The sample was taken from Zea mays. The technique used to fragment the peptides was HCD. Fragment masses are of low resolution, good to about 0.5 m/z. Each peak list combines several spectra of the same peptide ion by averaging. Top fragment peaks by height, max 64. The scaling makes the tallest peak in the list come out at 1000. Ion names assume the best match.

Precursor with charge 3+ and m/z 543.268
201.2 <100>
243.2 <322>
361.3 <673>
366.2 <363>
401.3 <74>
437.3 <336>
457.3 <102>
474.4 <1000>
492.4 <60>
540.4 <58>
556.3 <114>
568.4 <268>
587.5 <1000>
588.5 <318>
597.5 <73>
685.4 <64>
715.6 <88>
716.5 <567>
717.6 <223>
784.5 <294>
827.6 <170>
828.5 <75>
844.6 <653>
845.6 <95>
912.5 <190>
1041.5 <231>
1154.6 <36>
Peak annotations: 201.2 a2 | 361.3 y2 | 366.2 b3 | 437.3 b4 | 474.4 y3 | 540.4 a5 | 568.4 b5 | 587.5 y4 | 588.5 y4 M+1 | 716.5 y5 | 717.6 y5 M+1 | 784.5 b7 | 827.6 y6-NH3 | 828.5 y6-NH3 M+1 | 844.6 y6 | 845.6 y6 M+1 | 912.5 b8 | 1041.5 b9 | 1154.6 b10
Rank 1: VEHAMTDQELLWR
Assignment confidence: 99%
Theoretical neutral mass: 1626.7824 Da
Intensity explained: 88%
Backbone bonds with an ion: 8 of 12
Stretches of unproven order: V1-H3, T6-D7, W12-R13